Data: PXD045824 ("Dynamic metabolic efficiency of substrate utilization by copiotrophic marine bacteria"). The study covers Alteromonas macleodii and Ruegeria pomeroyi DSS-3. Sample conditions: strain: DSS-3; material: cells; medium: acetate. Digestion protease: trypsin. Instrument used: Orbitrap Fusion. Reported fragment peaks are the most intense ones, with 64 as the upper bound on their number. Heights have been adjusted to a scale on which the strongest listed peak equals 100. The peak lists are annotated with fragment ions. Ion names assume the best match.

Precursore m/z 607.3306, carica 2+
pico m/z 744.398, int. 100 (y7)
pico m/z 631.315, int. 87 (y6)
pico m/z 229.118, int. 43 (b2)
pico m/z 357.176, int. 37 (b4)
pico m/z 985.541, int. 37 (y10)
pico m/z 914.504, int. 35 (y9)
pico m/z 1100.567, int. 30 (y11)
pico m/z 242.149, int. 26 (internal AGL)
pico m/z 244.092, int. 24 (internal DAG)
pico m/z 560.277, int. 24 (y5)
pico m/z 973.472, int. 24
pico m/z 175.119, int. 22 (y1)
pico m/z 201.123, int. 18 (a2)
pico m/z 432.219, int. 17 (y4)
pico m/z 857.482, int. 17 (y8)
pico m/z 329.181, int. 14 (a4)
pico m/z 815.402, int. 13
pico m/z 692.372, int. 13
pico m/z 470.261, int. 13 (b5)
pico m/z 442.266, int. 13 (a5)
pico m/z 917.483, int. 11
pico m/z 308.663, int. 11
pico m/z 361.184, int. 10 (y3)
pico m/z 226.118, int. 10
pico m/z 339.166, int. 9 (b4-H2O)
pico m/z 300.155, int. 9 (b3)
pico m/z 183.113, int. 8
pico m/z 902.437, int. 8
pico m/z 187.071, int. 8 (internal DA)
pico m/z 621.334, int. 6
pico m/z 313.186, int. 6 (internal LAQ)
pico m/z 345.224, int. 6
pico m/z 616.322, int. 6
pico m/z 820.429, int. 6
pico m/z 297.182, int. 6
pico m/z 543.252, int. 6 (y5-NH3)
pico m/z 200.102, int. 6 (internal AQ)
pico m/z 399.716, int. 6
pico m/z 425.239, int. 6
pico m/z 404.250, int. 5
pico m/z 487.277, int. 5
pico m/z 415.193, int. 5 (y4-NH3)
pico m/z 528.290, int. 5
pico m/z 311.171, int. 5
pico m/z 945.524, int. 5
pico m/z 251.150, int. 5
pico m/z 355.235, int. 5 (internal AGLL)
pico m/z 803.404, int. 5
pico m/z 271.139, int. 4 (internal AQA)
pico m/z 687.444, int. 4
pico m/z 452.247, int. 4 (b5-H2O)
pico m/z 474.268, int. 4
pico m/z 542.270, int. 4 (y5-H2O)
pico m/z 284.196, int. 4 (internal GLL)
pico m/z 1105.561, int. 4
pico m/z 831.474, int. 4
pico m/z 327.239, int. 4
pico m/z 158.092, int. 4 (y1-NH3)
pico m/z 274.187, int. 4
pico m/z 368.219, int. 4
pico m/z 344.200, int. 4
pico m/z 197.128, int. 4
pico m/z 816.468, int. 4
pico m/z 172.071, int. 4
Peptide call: IDAGLLAQAGER
Reliability: 0.99
Matched intensity: 75%; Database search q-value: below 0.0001; Protein match: D-isomer specific 2-hydroxyacid dehydrogenase family protein (SPO0632, Q5LVR8); Protein's organism: Ruegeria pomeroyi; Measured neutral mass: 1212.647 Da; Order not fixed by the main ion series: G10-E11